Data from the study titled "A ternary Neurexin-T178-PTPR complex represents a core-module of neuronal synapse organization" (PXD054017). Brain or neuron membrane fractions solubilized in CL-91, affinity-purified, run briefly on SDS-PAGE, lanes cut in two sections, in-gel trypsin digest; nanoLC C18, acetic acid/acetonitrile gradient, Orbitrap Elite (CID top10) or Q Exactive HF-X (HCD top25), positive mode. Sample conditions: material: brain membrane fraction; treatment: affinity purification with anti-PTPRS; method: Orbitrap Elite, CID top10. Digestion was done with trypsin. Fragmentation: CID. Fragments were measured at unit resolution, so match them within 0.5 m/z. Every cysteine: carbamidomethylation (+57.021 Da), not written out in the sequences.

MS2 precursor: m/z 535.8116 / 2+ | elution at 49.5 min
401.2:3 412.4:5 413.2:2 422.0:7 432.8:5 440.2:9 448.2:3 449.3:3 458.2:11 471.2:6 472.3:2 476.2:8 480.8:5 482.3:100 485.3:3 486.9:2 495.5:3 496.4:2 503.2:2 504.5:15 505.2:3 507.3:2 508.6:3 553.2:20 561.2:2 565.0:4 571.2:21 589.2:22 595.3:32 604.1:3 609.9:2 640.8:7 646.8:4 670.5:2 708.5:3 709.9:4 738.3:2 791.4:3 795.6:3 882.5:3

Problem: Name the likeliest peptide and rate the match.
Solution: STSSLIPPIR
How sure: 99%

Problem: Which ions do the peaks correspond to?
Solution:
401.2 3 n/a
412.4 5 n/a
413.2 2 n/a
422.0 7 n/a
432.8 5 n/a
440.2 9 n/a
448.2 3 a_5
449.3 3 n/a
458.2 11 b_5-H2O
471.2 6 n/a
472.3 2 n/a
476.2 8 b_5
480.8 5 n/a
482.3 100 y_4
485.3 3 n/a
486.9 2 n/a
495.5 3 n/a
496.4 2 n/a
503.2 2 n/a
504.5 15 n/a
505.2 3 n/a
507.3 2 n/a
508.6 3 n/a
553.2 20 n/a
561.2 2 n/a
565.0 4 n/a
571.2 21 b_6-H2O
589.2 22 b_6
595.3 32 y_5
604.1 3 n/a
609.9 2 n/a
640.8 7 n/a
646.8 4 n/a
670.5 2 n/a
708.5 3 y_6
709.9 4 n/a
738.3 2 n/a
791.4 3 n/a
795.6 3 y_7
882.5 3 y_8

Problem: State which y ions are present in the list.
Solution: y4, y5, y6, y7 and y8.

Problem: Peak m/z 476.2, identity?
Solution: m/z 476.2 is b_5: the first 5 residues (STSSL), charge 1+.

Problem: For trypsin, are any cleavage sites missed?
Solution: None.

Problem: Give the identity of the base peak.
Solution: The m/z 482.3 peak is y_4, meaning the last 4 residues (PPIR), charge 1+.